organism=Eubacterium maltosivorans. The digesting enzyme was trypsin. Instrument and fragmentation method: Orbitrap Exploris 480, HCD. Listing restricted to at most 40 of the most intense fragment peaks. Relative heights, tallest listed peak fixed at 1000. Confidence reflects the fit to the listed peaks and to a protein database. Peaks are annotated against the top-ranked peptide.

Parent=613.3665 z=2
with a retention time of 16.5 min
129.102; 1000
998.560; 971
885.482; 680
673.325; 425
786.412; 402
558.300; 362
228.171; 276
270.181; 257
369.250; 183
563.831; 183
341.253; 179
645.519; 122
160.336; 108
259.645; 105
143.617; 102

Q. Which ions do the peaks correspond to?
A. y5 (558.300), y6 +D (673.325), y7 +L (786.412), y8 +V (885.482), y9 +I (998.560), y10(2+) +K (563.831), b2 +VK (228.171), b3 +I (341.253)

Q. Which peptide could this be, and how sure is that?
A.
- VKIVLDGTPQR [0.99]

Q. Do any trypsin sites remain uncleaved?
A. 1 missed: after K2.